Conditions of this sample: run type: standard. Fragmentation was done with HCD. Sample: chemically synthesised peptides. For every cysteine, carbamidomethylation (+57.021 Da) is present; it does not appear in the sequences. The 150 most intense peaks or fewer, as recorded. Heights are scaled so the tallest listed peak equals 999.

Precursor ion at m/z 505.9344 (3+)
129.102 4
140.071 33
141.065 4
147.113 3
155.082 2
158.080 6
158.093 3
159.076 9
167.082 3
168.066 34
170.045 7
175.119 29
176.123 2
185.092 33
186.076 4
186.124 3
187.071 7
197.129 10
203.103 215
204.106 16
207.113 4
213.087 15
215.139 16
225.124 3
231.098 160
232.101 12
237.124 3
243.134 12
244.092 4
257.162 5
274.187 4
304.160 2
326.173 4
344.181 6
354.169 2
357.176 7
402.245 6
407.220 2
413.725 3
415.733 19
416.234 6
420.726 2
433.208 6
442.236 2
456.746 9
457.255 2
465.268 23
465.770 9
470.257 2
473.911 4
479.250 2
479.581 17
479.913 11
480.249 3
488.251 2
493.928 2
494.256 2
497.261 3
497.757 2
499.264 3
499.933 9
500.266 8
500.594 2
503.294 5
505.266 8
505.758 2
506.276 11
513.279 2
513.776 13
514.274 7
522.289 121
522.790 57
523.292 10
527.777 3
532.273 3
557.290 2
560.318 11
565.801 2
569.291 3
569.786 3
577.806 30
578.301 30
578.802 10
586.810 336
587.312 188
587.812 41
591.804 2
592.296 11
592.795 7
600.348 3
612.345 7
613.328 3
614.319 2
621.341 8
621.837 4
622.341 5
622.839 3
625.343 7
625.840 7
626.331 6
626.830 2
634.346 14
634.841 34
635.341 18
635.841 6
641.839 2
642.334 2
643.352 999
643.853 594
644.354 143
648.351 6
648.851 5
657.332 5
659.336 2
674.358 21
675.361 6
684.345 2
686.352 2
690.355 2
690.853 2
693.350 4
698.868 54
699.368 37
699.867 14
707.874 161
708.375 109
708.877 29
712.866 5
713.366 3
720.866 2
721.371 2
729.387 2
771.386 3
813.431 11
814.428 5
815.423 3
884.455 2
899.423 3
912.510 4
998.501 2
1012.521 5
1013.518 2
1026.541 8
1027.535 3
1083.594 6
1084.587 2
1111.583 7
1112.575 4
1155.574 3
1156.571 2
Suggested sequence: TEIENVRNGTQVR (very high)
Chemical formula: C61H106N22O23; Mass error: +0.8 ppm; Bonds covered: 12 of 12; Stretches of unproven order: none
Peak identities: y1 (175.12), y2 (274.19), y3 (402.25), y4 (503.29), y5 (560.32), y6 (674.36), y7²⁺ (415.73), y8²⁺ (465.27), y9²⁺ (522.29), y10²⁺ (586.81), y11²⁺ (643.35), y12²⁺ (707.87), b2 (231.10), b3 (344.18), y1-NH3 (158.09), y2-NH3 (257.16), y6-NH3 (657.33), y7-NH3 (813.43), y7-NH3²⁺ (407.22), y9-NH3 (1026.54), y9-H2O²⁺ (513.28), y9-NH3²⁺ (513.78), y10-H2O²⁺ (577.81), y10-NH3²⁺ (578.30), y11-H2O²⁺ (634.35), y11-NH3²⁺ (634.84), y12-H2O²⁺ (698.87), b2-H2O (213.09), b3-H2O (326.17), a2 (203.10), p-H2O³⁺ (499.93), internal GT-H2O (141.07), internal GT (159.08), internal EI-CO (215.14), internal EI-H2O (225.12), internal EI (243.13), internal EN (244.09), internal IEN (357.18), internal ENVR (499.26), y1 M+1 (176.12), a2 M+1 (204.11), b2 M+1 (232.10), y7²⁺ M+1 (416.23), y8²⁺ M+1 (465.77), p-H2O³⁺ M+1 (500.27), y9-NH3²⁺ M+1 (514.27), y9²⁺ M+1 (522.79), y9²⁺ M+2 (523.29), y10-NH3²⁺ M+1 (578.80), y10²⁺ M+1 (587.31), y10²⁺ M+2 (587.81), y11-NH3²⁺ M+1 (635.34), y11-NH3²⁺ M+2 (635.84), y11²⁺ M+1 (643.85), y11²⁺ M+2 (644.35), y6 M+1 (675.36), y12-H2O²⁺ M+1 (699.37), y12-H2O²⁺ M+2 (699.87), y12²⁺ M+1 (708.38), y12²⁺ M+2 (708.88), y7-NH3 M+1 (814.43), y9-NH3 M+1 (1027.54)